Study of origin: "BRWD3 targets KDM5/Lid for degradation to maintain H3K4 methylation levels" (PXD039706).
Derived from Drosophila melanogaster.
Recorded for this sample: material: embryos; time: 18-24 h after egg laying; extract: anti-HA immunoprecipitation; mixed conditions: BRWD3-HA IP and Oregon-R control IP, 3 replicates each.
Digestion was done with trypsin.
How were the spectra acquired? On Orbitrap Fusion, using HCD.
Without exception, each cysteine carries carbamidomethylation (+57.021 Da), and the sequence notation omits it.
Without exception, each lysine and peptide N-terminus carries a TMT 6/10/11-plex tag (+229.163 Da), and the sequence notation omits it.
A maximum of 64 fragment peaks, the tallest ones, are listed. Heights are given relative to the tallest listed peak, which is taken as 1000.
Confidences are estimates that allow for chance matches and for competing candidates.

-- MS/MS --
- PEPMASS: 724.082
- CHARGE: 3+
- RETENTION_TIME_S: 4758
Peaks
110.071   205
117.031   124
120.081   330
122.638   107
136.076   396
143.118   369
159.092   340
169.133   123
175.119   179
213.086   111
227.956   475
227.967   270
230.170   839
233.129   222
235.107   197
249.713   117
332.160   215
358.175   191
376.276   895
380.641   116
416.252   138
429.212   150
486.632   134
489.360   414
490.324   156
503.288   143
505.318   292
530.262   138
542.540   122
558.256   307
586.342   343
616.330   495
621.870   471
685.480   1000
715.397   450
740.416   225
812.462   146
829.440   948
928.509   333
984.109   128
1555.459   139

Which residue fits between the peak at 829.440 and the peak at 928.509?
Measured gap 99.069 versus residue mass 99.068: a match to valine (V).

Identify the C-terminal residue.
Lysine [K].

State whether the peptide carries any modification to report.
None.

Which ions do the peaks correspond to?
- 376.276: y1
- 489.360: y2
- 685.480: y4
- 621.870: y9++
- 416.252: b1
- 616.330: b3
- 715.397: b4
- 829.440: b5
- 928.509: b6
- 235.107: int YA
- 332.160: int PYA
- 358.175: int PPY
- 429.212: int PPYA
- 558.256: int PPYAE
- 136.076: immonium Y
- 159.092: immonium W
- 230.170: whole tag

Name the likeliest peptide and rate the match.
1. WAEVNVPPYAEPVIK (confidence 99%)

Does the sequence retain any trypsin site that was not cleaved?
No.

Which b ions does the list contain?
b1, b3, b4, b5 and b6.

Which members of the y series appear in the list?
y1, y2, y4 and y9.